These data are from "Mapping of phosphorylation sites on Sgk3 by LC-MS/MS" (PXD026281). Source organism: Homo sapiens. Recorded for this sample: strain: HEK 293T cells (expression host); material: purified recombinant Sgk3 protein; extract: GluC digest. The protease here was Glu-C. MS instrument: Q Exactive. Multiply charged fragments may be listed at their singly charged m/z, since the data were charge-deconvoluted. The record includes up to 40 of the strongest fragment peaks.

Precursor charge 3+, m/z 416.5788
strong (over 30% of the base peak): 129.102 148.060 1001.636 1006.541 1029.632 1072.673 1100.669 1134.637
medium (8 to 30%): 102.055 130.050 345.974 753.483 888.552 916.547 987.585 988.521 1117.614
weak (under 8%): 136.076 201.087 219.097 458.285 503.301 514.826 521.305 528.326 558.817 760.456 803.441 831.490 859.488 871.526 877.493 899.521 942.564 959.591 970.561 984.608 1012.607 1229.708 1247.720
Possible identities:
1. LKQRARYLAE	0.99
Modifications: none; Molecular formula: C55H94N18O15; Monoisotopic mass: 1246.7146 Da; Matched intensity: 77%; Cleavages seen: 6 of 9; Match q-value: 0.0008; Protein: Elongation factor 2 (EEF2, P13639); Position in protein: 628-637; Protein's organism: Homo sapiens
Identified fragments: immonium E at 102.055 | y1-H2O at 130.050 | immonium Y at 136.076 | y1 at 148.060 | y2-H2O at 201.087 | y2 at 219.097 | y9-H2O(2+) at 558.817 | b6 at 753.483 | a7 at 888.552 | b7-NH3 at 899.521 | b7 at 916.547 | a8 at 1001.636 | y8 at 1006.541 | b8-NH3 at 1012.607 | b8 at 1029.632 | a9 at 1072.673 | b9 at 1100.669 | y9-NH3 at 1117.614 | y9 at 1134.637 | prec at 1247.720